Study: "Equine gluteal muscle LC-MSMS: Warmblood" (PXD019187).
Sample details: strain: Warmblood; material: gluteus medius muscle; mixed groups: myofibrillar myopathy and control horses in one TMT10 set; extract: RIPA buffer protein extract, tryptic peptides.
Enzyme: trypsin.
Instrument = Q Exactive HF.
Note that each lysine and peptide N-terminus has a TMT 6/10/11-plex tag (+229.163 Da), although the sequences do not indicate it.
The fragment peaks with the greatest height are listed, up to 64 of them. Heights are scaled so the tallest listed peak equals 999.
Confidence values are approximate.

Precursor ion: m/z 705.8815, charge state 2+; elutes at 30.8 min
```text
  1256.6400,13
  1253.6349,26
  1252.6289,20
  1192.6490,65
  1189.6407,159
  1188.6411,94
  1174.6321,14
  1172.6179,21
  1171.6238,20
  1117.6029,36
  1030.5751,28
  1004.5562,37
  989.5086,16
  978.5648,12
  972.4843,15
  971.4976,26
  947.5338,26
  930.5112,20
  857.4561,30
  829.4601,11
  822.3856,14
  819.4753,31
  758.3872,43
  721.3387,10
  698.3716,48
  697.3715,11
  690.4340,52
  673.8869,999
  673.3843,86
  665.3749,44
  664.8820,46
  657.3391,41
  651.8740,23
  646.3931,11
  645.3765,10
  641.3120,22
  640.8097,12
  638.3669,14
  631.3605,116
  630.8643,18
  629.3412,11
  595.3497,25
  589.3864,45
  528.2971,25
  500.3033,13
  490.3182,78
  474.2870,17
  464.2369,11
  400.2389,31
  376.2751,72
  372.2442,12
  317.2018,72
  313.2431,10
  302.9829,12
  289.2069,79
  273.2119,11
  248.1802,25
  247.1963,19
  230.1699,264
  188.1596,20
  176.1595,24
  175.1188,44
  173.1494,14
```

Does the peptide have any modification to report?
Yes. Modification(s): oxidation on M2.

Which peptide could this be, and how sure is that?
SM(+15.99)QETVNK (confident, 99%)

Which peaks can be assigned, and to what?
cleaved tag at 230.1699, a1 at 289.2069, b1 at 317.2018, y1 at 376.2751, b2-CH4SO at 400.2389, b2 at 464.2369, y2 at 490.3182, b3-CH4SO at 528.2971, y3 at 589.3864, b4-CH4SO at 657.3391, prec-CH4SO++ at 673.8869, y4 at 690.4340, prec-NH3++ at 697.3715, b4 at 721.3387, b5-CH4SO at 758.3872, y5 at 819.4753, b5 at 822.3856, b6-CH4SO at 857.4561, y6-NH3 at 930.5112, y6 at 947.5338, b7-CH4SO at 971.4976, y7-CH4SO at 1030.5751

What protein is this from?
CAP-Gly domain containing linker protein 1 (CLIP1, A0A3Q2HLV0), residues 827 to 834 (other genes whose proteins hold it: 1).

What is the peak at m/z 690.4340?
Assignment for m/z 690.4340: y4, i.e. the last 4 residues (TVNK), charge 1+.

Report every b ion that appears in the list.
b1, b2, b4 and b5.